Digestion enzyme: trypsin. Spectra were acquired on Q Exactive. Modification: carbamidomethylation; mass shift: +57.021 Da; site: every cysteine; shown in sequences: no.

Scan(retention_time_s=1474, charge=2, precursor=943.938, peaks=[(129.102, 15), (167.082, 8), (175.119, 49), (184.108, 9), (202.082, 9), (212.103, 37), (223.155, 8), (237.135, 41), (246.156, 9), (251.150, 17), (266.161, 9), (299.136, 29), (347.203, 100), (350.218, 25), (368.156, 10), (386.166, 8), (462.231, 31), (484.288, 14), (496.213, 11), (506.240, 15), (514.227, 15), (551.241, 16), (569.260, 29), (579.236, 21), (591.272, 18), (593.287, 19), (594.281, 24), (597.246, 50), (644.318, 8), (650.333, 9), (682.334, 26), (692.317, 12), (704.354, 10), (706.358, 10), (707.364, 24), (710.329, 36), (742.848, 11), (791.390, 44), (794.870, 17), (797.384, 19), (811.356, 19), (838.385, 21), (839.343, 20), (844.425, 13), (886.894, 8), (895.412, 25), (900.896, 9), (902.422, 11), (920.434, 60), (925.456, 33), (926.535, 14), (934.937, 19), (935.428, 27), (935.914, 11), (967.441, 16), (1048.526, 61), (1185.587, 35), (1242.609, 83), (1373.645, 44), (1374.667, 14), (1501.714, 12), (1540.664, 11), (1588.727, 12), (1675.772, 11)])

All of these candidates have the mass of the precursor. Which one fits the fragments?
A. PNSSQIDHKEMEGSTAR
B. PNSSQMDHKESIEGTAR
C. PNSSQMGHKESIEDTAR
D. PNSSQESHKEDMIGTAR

Chosen: C (PNSSQMGHKESIEDTAR). The b and y ion matches total 15 for A, 16 for B, 26 for C and 15 for D.

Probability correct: 99%
Fragment annotation: 347.203 is y3, 1242.609 is y11, 1048.526 is y9, 920.434 is y8, 175.119 is y1, 1373.645 is y12, 791.390 is y7, 212.103 is b2, 1185.587 is y10, 462.231 is y4, 299.136 is b3, 935.428 is p-NH3^2, 895.412 is y16^2, 838.385 is y15^2, 839.343 is b8, 811.356 is a8, 593.287 is y10^2, 934.937 is p-H2O^2, 591.272 is y5, 794.870 is y14^2, 967.441 is b9, 514.227 is b5, 1588.727 is y14, 1501.714 is y13, 1675.772 is y15, 902.422 is y8-H2O, 1540.664 is b14, 742.848 is y13-NH3^2, 496.213 is b5-H2O, 368.156 is b4-H2O, 704.354 is y6, 246.156 is y2, 184.108 is a2, 202.082 is int NS, 266.161 is int HK, 886.894 is y16-NH3^2, 386.166 is b4